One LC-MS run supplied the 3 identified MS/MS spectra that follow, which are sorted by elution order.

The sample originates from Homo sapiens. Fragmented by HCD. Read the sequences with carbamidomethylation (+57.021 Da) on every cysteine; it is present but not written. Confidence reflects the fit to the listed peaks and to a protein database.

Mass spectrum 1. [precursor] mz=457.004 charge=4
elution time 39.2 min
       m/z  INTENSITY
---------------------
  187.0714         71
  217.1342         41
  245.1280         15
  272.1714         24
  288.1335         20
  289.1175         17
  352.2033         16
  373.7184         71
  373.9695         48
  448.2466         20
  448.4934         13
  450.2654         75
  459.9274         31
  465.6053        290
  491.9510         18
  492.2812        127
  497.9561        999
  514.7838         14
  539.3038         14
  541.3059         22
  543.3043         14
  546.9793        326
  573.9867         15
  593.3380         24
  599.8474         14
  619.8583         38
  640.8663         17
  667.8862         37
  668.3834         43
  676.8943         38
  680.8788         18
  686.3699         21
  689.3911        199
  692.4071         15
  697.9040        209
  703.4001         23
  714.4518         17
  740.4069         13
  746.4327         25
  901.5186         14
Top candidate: DAFPPLREPVFQRPR (secure, 99%)
Chemical formula: C84H129N25O21
Fragment ions:
b2	187.0714
internal FP-CO	217.1342
internal FP	245.1280
y2	272.1714
y5²⁺	352.2033
y12⁴⁺	373.7184
y12⁴⁺ iso1	373.9695
y7²⁺	450.2654
y11³⁺	465.6053
y12³⁺	497.9561
y8²⁺	514.7838
y4-NH3	539.3038
y13³⁺	546.9793
internal PPLRE	593.3380
y10-NH3²⁺	640.8663
y5-NH3	686.3699
y11-NH3²⁺	689.3911
internal PLREPV	692.4071
y11²⁺	697.9040
y5	703.4001
y12²⁺	746.4327

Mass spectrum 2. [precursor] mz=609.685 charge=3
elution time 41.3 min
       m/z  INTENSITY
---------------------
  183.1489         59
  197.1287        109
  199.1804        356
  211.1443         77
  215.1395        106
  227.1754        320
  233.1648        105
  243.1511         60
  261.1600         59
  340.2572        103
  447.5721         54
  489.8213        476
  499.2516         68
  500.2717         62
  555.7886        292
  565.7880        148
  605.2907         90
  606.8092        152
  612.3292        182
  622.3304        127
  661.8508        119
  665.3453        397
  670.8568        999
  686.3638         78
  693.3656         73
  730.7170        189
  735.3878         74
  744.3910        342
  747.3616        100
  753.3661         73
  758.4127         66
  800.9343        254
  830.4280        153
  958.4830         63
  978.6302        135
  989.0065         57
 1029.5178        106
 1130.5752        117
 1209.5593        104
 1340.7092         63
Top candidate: LLLFPLTAQHENFRK (secure, 99%)
Chemical formula: C86H135N23O21
Fragment ions:
internal PL-CO	183.1489
internal LT-H2O	197.1287
a2	199.1804
internal PL	211.1443
internal LT	215.1395
b2	227.1754
internal LF-CO	233.1648
internal LF	261.1600
b3	340.2572
y9²⁺	565.7880
y10²⁺	622.3304
y11-H2O²⁺	661.8508
y11²⁺	670.8568
y5	693.3656
y12-H2O²⁺	735.3878
y12²⁺	744.3910
y13²⁺	800.9343
y6	830.4280
y7	958.4830
y8	1029.5178
y9	1130.5752
y11	1340.7092

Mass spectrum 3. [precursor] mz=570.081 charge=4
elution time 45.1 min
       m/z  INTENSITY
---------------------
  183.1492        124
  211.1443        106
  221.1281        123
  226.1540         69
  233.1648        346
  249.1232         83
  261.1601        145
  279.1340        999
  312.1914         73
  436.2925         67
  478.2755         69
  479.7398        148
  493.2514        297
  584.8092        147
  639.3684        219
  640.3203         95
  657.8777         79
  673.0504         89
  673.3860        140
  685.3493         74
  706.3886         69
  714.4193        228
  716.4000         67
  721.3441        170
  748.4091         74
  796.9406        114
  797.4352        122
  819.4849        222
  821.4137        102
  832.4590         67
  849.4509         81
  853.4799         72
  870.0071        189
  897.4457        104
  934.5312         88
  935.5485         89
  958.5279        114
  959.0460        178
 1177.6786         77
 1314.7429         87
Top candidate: IFTPLLHQ[Deamidated]IELEKPKPIPY (probable, 90%)
Chemical formula: C111H173N23O28
Fragment ions:
a2	233.1648
b2	261.1601
y2	279.1340
internal TPL	312.1914
internal PKPI	436.2925
y16³⁺	639.3684
y17³⁺	673.0504
y17³⁺ iso1	673.3860
y6	714.4193
y13²⁺	796.9406
y13²⁺ iso1	797.4352
y14²⁺	853.4799
b16-H2O²⁺	934.5312